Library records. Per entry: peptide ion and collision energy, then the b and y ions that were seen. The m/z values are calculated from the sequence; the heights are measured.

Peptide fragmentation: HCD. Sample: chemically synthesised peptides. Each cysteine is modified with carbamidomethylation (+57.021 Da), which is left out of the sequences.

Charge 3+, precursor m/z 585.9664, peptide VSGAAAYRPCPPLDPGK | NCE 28
147.113	4.7% = y1
187.108	22.4% = b2
204.134	5.4% = y2
244.129	6.1% = b3
301.187	100.0% = y3
315.166	5.6% = b4
362.205	1.0% = y7++
386.203	2.1% = b5
388.706	0.2% = b8++
416.214	4.2% = y4
457.241	1.4% = b6
517.248	0.4% = b10++
568.798	1.3% = y10++
620.304	0.3% = b7
626.351	1.6% = y6
650.329	12.3% = y11++
685.848	20.3% = y12++
721.366	34.1% = y13++
723.404	5.1% = y7
756.885	9.6% = y14++
776.405	1.5% = b8
785.396	70.6% = y15++
828.912	72.4% = y16++
980.487	2.4% = y9
1033.488	1.7% = b10

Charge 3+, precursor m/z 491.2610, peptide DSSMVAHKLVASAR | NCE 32
175.119	60.5% = y1
203.066	26.5% = b2
246.156	4.5% = y2
290.098	7.5% = b3
333.188	15.3% = y3
372.740	6.3% = y7++
404.225	57.4% = y4
441.269	43.7% = y8++
476.788	53.3% = y9++
503.294	49.9% = y5
526.322	54.0% = y10++
591.842	45.8% = y11++
616.378	65.2% = y6
635.358	100.0% = y12++
678.874	14.7% = y13++
744.473	43.2% = y7
881.532	14.0% = y8
952.569	10.9% = y9

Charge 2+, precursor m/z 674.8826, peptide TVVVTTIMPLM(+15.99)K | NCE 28
147.113	4.9% = y1
201.123	100.0% = b2
294.148	11.0% = y2
300.192	91.3% = b3
399.260	15.5% = b4
407.232	1.4% = y3
475.756	3.9% = y8++
500.308	4.8% = b5
504.285	90.5% = y4
635.326	44.4% = y5
714.440	1.4% = b7
748.410	29.0% = y6
849.457	38.7% = y7
950.505	94.2% = y8
1049.573	53.8% = y9
1148.642	39.5% = y10

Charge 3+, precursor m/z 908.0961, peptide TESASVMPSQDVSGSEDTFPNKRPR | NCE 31
175.119	4.9% = y1
231.098	25.1% = b2
272.172	5.5% = y2
318.130	7.2% = b3
389.167	3.2% = b4
476.199	2.9% = b5
575.267	3.1% = b6
745.871	4.8% = y13++
795.405	12.8% = y14++
960.464	6.4% = y17++
1008.990	100.0% = y18++
1015.580	10.9% = y8
1074.511	60.0% = y19++
1124.045	20.4% = y20++
1167.561	21.4% = y21++
1203.079	6.5% = y22++
1246.595	21.3% = y23++

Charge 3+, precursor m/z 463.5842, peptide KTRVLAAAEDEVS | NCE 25
106.050	23.5% = y1
205.118	5.4% = y2
230.150	0.1% = b2
335.224	0.3% = b6++
370.742	1.2% = b7++
386.251	0.3% = b3
406.261	3.9% = b8++
470.782	8.8% = b9++
485.319	0.3% = b4
528.296	40.8% = b10++
592.817	100.0% = b11++
598.404	1.4% = b5
642.351	13.0% = b12++
669.441	1.6% = b6
740.478	2.0% = b7
811.515	1.9% = b8
940.557	1.5% = b9
1055.584	1.9% = b10
1184.627	2.2% = b11

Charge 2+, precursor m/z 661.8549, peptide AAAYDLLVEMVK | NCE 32
143.081	100.0% = b2
147.113	19.4% = y1
214.119	66.7% = b3
246.181	14.3% = y2
377.222	25.1% = y3
416.254	1.1% = y7++
492.209	7.0% = b5
506.264	44.5% = y4
555.299	3.3% = y9++
605.333	54.9% = y5
718.417	55.7% = y6
817.445	1.2% = b8
831.501	46.2% = y7
946.528	92.9% = y8
1109.591	50.3% = y9
1180.628	33.2% = y10
1251.665	2.0% = y11

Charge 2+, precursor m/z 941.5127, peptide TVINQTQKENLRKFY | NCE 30
201.123	56.2% = b2
314.207	14.1% = b3
329.150	2.4% = y2
428.250	9.2% = b4
457.245	14.9% = y3
556.309	7.8% = b5
613.338	17.8% = y9++
613.346	17.8% = y4
657.357	4.7% = b6
663.862	6.6% = y10++
713.394	3.8% = b12++
726.430	8.2% = y5
727.891	13.3% = y11++
777.442	31.8% = b13++
784.913	63.8% = y12++
785.415	23.6% = b7
840.473	24.8% = y6
841.455	100.0% = y13++
850.976	34.2% = b14++
890.989	7.9% = y14++
913.510	2.1% = b8
969.515	34.0% = y7
1042.553	5.7% = b9
1097.610	31.0% = y8
1156.596	2.0% = b10
1225.669	27.6% = y9
1269.680	2.6% = b11
1326.716	38.3% = y10
1425.781	6.2% = b12
1454.775	13.5% = y11
1568.818	22.1% = y12
1681.902	5.1% = y13

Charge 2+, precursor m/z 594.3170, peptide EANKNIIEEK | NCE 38
147.113	100.0% = y1
201.087	27.3% = b2
276.155	99.5% = y2
315.130	8.9% = b3
405.198	55.6% = y3
437.256	12.3% = y7++
443.225	11.5% = b4
494.277	12.3% = y8++
518.282	66.7% = y4
529.796	11.2% = y9++
557.268	25.2% = b5
631.366	35.5% = y5
670.352	28.3% = b6
745.409	60.7% = y6
783.436	7.4% = b7
873.504	23.8% = y7
912.479	4.1% = b8
987.547	16.1% = y8
1041.521	1.3% = b9
1058.584	2.0% = y9